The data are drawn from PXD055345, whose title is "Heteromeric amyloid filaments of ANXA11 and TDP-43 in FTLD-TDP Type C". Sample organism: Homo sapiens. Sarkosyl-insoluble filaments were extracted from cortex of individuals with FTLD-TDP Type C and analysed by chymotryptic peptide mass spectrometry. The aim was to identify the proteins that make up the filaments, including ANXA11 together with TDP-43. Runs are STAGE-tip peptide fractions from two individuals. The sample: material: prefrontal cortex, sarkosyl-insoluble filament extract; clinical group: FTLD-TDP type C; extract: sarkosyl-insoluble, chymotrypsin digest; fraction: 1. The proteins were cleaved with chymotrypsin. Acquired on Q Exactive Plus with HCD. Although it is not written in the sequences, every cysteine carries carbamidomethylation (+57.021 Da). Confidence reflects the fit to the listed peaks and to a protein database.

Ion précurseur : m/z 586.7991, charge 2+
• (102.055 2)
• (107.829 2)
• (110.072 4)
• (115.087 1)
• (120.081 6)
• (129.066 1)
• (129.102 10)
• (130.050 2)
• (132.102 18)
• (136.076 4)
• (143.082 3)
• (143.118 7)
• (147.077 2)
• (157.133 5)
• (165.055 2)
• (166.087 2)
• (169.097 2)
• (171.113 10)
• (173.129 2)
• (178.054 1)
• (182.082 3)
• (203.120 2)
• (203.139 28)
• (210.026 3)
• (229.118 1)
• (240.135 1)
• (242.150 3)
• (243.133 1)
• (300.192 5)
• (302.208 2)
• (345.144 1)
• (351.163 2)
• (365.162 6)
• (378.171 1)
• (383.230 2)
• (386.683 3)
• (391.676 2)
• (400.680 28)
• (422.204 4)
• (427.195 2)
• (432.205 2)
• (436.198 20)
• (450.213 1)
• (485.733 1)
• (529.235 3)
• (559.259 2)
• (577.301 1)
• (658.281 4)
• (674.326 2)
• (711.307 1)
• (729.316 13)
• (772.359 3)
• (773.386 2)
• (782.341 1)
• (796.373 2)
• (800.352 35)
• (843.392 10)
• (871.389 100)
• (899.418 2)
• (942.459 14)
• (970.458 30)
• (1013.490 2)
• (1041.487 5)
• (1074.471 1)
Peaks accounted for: 132.102 (y1 +L); 203.139 (y2 +A); 302.208 (y3 +V); 143.082 (b2 +AA); 529.235 (b5 +RDD); 658.281 (b6 +E); 729.316 (b7 +A); 365.162 (b7^2+); 800.352 (b8 +A); 400.680 (b8^2+); 871.389 (b9 +A); 436.198 (b9^2+); 970.458 (b10 +V); 485.733 (b10^2+); 1041.487 (b11 +A); 1013.490 (y10-17); 711.307 (b7-18); 782.341 (b8-18); 391.676 (b8-18^2+); 427.195 (b9-18^2+); 115.087 (a2); 772.359 (a8); 843.392 (a9); 942.459 (a10); 143.118 (internal-AV-28); 171.113 (internal-AV); 242.150 (internal-AAV); 102.055 (imm(E))
Candidates:
1. AARDDEAAAVAL: high
Mods: none
Theoretical neutral mass: 1171.5833 Da
Intensity explained: 80%
Bonds covered: 8 of 11
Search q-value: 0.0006
Order not fixed by the main ion series: R3-D5